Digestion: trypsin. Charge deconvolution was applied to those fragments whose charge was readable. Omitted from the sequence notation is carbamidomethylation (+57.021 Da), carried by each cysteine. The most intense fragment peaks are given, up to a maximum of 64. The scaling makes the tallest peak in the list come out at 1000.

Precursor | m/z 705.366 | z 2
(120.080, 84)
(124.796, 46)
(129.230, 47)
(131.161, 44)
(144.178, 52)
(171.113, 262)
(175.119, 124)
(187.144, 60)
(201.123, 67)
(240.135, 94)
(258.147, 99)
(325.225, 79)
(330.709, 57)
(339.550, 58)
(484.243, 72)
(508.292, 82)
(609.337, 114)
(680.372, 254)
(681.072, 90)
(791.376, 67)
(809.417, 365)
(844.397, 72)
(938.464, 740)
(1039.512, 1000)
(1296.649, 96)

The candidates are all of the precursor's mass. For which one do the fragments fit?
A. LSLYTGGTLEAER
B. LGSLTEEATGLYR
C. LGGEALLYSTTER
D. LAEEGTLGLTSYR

Final answer: B, LGSLTEEATGLYR.

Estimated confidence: 0.99
Assigned peaks: y1 (175.12) | y4 (508.29) | y5 (609.34) | y6 (680.37) | y7 (809.42) | y8 (938.46) | y9 (1039.51) | y12 (1296.65) | b2 (171.11) | b3 (258.15) | b3-H2O (240.14) | SL internal (201.12)